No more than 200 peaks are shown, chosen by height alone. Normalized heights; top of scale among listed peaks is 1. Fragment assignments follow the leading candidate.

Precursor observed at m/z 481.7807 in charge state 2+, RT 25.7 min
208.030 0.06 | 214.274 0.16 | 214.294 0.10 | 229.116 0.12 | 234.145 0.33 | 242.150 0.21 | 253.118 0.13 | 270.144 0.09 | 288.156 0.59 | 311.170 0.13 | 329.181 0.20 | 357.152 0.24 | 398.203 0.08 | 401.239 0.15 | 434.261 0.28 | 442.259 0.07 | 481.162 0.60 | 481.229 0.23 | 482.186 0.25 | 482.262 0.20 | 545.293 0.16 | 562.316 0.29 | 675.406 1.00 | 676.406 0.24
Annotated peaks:
234.15 y2
242.15 LQ internal
270.14 b3-H2O
288.16 b3
329.18 QK(+72.02) internal
401.24 b4
434.26 y3
545.29 y4-NH3
562.32 y4
675.41 y5
676.41 y5 13C
Candidate peptides:
1. SSLLQK(+72.02)SK	0.85
Mods: lactylation on K6 | Molecular formula: C41H75N11O15 | Calculated monoisotopic mass: 961.5444 Da | Error: +2.5 ppm | Explained intensity: 60% | Bond coverage: 4 of 7 | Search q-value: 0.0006 | Protein match: HAUS augmin-like complex subunit 8 (HAUS8, Q9BT25) | Location: 69-76 | Taxon: Homo sapiens | Neutral mass: 961.547 Da | Order not shown by the fragments: S1-L3, S7-K8

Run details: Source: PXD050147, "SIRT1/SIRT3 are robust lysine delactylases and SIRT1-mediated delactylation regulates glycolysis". In terms of species, the sample is from Homo sapiens. Sample conditions: strain: HepG2; material: cells; health: hepatoblastoma; genotype: SIRT1 knockout; extract: lysine lactylation peptide enrichment (pan anti-Kla). Enzyme used for proteolysis: trypsin. The spectra come from Q Exactive HF, and fragmentation was by HCD.